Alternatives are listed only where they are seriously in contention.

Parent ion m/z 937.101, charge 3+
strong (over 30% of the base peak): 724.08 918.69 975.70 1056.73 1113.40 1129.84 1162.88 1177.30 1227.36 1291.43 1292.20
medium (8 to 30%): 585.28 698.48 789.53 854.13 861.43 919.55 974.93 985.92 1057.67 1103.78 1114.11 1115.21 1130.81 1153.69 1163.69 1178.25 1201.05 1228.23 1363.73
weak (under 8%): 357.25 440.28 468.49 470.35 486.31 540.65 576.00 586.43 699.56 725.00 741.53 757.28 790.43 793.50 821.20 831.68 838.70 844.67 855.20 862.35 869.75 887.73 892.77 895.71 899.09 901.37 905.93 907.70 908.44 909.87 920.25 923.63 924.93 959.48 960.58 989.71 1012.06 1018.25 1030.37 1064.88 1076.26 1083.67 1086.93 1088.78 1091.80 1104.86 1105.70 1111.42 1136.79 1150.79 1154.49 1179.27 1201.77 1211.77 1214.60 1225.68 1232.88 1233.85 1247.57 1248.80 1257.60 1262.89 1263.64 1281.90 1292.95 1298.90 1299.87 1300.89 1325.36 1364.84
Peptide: DIGAEVIYLEEMPEEERGEMKAEAA (99%)
Modifications: none | Elemental formula: C119H189N29O45S2 | Monoisotopic mass: 2808.2834 Da | Share of listed intensity explained: 57% | Bond coverage: 10 of 24 | Precursor neutral mass: 2808.281 Da
Annotated peaks: y18++ at 1056.73 | y19++ at 1113.40 | y23++ at 1291.43 | y16++ at 918.69 | y20++ at 1162.88 | y21++ at 1227.36 | y13++ at 724.08 | y17++ at 974.93 | y14++ at 789.53 | y20-H2O++ at 1153.69 | y15++ at 854.13 | b6 at 585.28 | b8 at 861.43 | b7 at 698.48 | b10 at 1103.78 | b12 at 1363.73 | b10 iso1 at 1104.86 | b12 iso1 at 1364.84 | b5 at 486.31 | b7 iso1 at 699.56 | b8 iso1 at 862.35 | b6 iso1 at 586.43 | b4 at 357.25

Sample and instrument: The sample: run type: fraction series; organism: Methanosaeta and Candidatus Velamenicoccus archaeovorus (enrichment culture); material: cells; medium: methanogenic medium with limonene as carbon source; fraction: gel slice 10. Digest: trypsin. Acquisition details: instrument LTQ Orbitrap Velos, fragmentation CID. Fragments were measured at unit resolution, so match them within 0.5 m/z.